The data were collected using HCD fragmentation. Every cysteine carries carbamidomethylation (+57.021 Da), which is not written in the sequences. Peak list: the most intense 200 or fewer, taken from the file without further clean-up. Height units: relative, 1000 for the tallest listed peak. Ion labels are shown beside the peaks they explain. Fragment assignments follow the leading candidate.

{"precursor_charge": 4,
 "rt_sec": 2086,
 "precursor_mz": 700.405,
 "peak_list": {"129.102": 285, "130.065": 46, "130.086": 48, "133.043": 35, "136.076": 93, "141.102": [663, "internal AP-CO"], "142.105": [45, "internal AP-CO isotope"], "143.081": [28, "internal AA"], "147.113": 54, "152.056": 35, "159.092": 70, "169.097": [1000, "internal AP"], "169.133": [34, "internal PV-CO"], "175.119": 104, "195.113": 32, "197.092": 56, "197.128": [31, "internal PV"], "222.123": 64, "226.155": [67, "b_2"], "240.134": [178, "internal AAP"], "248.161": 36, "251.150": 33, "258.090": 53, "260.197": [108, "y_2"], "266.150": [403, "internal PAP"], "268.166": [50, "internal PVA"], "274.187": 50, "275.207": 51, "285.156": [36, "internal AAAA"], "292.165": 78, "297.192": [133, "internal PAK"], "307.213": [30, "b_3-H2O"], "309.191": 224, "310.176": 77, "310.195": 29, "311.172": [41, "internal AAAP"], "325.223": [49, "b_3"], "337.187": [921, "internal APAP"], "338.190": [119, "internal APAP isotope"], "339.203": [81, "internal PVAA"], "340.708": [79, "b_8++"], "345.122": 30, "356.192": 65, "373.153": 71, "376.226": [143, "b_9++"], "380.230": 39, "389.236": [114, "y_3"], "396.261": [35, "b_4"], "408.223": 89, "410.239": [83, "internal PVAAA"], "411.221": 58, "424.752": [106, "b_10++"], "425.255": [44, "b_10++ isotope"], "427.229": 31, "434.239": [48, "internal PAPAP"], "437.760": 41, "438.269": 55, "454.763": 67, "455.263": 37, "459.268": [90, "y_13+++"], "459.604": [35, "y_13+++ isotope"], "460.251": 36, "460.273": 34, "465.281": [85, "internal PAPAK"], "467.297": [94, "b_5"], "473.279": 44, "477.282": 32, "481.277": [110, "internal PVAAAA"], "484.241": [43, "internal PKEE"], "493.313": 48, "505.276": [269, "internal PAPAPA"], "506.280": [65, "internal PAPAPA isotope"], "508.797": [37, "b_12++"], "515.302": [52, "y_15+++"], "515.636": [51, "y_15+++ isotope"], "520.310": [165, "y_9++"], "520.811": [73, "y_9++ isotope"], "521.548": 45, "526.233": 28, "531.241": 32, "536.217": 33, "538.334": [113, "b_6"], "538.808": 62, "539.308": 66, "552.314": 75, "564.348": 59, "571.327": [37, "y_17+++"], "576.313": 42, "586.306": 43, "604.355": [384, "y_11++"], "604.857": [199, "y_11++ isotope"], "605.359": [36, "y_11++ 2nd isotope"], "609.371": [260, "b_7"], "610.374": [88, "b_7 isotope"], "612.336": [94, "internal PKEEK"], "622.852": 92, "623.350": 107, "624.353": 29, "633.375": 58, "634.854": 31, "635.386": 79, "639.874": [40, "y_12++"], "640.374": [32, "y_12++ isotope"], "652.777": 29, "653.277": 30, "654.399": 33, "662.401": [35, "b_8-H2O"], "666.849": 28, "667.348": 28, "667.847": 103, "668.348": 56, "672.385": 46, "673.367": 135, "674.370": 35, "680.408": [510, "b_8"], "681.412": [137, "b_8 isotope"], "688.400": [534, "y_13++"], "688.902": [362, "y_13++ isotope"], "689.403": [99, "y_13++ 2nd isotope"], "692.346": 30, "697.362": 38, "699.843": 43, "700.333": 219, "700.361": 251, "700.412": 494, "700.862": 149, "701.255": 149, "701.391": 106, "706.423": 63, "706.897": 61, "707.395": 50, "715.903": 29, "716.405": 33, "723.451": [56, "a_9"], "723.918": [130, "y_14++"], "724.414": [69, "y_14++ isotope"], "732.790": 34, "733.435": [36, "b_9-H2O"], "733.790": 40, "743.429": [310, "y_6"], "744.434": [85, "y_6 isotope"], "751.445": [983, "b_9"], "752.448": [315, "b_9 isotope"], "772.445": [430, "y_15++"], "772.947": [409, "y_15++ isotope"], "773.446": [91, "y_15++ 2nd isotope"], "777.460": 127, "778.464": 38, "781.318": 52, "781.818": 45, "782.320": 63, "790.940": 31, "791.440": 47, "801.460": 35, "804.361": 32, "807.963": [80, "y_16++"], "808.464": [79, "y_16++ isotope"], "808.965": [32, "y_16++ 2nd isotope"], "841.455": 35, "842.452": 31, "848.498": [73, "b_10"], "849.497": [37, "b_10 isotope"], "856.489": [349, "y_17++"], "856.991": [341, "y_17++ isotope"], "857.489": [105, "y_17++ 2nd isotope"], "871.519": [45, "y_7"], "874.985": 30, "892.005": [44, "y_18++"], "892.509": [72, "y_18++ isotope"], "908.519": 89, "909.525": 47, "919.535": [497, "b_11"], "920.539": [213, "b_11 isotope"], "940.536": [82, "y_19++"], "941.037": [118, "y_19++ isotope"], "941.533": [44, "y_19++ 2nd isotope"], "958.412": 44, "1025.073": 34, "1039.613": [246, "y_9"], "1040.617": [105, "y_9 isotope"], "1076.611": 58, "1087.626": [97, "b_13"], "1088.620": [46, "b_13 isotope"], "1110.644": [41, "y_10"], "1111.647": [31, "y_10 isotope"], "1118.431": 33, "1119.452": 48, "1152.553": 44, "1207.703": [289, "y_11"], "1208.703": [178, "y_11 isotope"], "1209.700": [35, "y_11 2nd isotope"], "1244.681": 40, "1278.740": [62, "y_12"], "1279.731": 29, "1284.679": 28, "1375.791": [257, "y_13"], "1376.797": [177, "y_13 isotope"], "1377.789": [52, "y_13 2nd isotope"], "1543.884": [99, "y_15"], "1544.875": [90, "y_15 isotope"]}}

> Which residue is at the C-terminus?
Leucine or isoleucine [L/I].

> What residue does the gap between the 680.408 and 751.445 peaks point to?
Delta = 71.037; match: alanine (A) (residue mass 71.037).

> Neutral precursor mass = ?
2797.591 Da; that is (m/z − 1.00728) times 4.

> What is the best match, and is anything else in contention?
- KPVAAAAAAPAPAPAPAPAPAPAKPKEEKI, 99%

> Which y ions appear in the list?
y2, y3, y6, y7, y9, y10, y11, y12, y13, y14, y15, y16, y17, y18 and y19.

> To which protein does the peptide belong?
Myosin light chain 1/3, skeletal muscle isoform (MYL1, P05976), residues 9 to 38.

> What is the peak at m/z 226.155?
The peak at m/z 226.155 is the ion b_2, which here means the first 2 residues (KP), charge 1+.